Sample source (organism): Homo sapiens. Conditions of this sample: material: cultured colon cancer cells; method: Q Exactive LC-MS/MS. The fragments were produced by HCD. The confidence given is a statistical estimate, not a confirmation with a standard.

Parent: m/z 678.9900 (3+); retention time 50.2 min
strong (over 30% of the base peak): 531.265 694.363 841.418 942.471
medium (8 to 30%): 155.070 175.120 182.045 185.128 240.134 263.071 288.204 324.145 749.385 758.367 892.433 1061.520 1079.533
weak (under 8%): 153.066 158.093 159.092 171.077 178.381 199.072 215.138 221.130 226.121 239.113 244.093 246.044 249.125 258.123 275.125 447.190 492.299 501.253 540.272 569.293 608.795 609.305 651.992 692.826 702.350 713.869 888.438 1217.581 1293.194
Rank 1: DM[+15.9949]EKIWHHTFYNELR
Assignment confidence: 0.99
Other contenders: none
Modified residues: oxidation on M2 | Monoisotopic mass: 2033.9418 Da | Precursor error: +3.1 ppm | Explained intensity: 74% | Backbone bonds with an ion: 9 of 14 | Order not shown by the fragments: D1-M2, E3-K4, I5-W6, Y11-E13
Peak identities: 158.093 -> y(1)-NH3; 159.092 -> immonium W; 175.120 -> y(1); 199.072 -> b(2)-CH4SO; 221.130 -> int(TF-CO); 239.113 -> int(HT); 244.093 -> int(NE); 249.125 -> int(TF); 263.071 -> b(2); 275.125 -> int(HH); 288.204 -> y(2); 324.145 -> int(WH); 531.265 -> y(8)-H2O^2+; 540.272 -> y(8)^2+; 569.293 -> b(5)-CH4SO; 608.795 -> y(9)^2+; 692.826 -> y(10)-H2O^2+; 694.363 -> y(5); 749.385 -> y(11)-H2O^2+; 758.367 -> y(11)^2+; 841.418 -> y(6); 892.433 -> b(7)-CH4SO; 942.471 -> y(7); 1061.520 -> y(8)-H2O; 1079.533 -> y(8)